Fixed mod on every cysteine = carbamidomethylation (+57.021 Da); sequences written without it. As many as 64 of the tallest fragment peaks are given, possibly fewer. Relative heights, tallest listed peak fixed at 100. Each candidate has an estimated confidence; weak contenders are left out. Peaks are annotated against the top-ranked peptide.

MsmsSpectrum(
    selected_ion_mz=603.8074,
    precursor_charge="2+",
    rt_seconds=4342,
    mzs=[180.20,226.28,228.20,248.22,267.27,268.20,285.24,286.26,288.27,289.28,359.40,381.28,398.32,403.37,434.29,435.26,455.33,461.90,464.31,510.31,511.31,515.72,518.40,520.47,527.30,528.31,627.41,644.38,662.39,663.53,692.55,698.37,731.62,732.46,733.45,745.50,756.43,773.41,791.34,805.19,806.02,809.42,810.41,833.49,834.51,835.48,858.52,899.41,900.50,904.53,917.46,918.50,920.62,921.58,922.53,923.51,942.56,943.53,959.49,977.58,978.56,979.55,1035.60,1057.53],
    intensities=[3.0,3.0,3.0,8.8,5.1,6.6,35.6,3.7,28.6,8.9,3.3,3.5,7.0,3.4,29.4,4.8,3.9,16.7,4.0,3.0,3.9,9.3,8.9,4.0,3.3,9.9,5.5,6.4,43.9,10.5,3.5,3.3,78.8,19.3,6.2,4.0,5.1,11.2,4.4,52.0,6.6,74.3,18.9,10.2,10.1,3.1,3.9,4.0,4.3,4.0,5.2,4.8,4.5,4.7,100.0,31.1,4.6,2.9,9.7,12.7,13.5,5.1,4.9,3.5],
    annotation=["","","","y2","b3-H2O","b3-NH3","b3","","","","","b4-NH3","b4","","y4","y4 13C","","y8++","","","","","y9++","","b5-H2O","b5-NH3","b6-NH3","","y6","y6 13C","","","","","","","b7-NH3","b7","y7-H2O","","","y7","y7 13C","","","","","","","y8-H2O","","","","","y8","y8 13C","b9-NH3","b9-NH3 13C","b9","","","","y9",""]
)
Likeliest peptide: NGLLM(ox)VEGETK
How sure: 99%
Other contenders: none
Formula: C50H87N13O19S
Error: +3.4 ppm
Cleavages seen: 6 of 10
Measured neutral mass: 1205.600 Da
Order not fixed by the main ion series: N1-G2, V6-E7, G8-E9, T10-K11

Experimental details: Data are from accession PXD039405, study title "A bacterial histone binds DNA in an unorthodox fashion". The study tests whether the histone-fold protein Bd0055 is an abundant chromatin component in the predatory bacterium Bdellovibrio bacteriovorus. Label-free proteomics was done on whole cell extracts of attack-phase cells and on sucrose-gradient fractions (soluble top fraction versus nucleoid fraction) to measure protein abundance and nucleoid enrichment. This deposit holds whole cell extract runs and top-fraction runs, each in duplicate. Recorded for this sample: organism: Bdellovibrio bacteriovorus; material: cells; extract: sucrose gradient top fraction (soluble cytosolic proteins); method: LTQ Orbitrap Velos, CID, 120 min stepped gradient. The digest was prepared with trypsin. Fragmentation used: CID. Fragment masses are of low resolution, good to about 0.5 m/z.